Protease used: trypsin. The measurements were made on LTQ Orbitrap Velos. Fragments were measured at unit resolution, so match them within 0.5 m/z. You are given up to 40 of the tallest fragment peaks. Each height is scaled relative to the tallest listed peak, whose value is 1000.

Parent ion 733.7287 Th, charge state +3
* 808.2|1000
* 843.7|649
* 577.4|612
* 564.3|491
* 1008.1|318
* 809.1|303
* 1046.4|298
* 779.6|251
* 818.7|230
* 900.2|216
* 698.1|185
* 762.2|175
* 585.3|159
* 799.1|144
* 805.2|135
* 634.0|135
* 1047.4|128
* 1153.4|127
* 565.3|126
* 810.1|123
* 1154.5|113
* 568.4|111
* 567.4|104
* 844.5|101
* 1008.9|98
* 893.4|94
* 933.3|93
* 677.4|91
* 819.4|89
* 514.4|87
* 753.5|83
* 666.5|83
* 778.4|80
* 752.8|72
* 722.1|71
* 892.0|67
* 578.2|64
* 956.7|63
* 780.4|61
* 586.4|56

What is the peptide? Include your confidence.
ALSELAGYKLPYDTLFEIR (firm, 99%)

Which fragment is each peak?
564.3 y4 | 565.3 y4+i | 577.4 y9^2 | 585.3 b6 | 586.4 b6+i | 634.0 y10^2 | 677.4 y5 | 698.1 y11^2 | 752.8 b14-18^2 | 762.2 b14^2 | 778.4 y6 | 779.6 y12^2 | 805.2 b8 | 808.2 y13^2 | 818.7 b15^2 | 843.7 y14^2 | 892.0 b16^2 | 893.4 y7 | 900.2 y15^2 | 933.3 b9 | 956.7 b17^2 | 1008.1 y17^2 | 1046.4 b10 | 1047.4 b10+i | 1153.4 y9 | 1154.5 y9+i